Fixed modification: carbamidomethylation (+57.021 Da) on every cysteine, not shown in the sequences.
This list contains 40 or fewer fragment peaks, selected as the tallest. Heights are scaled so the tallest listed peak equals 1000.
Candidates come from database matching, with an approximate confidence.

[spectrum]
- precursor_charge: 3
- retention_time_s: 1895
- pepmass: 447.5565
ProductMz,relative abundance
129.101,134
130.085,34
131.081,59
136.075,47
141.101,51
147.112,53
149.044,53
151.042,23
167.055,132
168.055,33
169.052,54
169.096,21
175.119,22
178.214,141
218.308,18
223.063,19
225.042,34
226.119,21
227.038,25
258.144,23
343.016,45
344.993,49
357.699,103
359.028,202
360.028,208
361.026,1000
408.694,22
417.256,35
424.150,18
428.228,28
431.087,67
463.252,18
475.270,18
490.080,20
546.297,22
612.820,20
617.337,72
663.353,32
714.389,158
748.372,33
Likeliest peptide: SAQDGPAPAEK[+114.0429]R
Assignment confidence: probable, 90%
Formula: C54H89N19O21
Cleavages seen: 5 of 11
Source protein: Zinc phosphodiesterase ELAC protein 2 (ELAC2, Q9BQ52)
Protein positions: 466-477
Observed mass: 1339.648 Da
Stretches of unproven order: S1-A7
Fragment annotation: 714.389 = y5; 357.699 = y5^2; 617.337 = y4; 131.081 = a2; 417.256 = y2; 546.297 = y3; 175.119 = y1

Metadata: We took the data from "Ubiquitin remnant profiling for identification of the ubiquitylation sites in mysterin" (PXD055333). Species: Homo sapiens. Experimental condition: strain: HEK293T; material: cells; genotype: mysterin ATPase mutant (K2426A/K2775A) overexpression; extract: K-ε-GG ubiquitin remnant peptide enrichment. Proteins were proteolysed with trypsin. Recorded with HCD fragmentation (instrument: Orbitrap Fusion Lumos).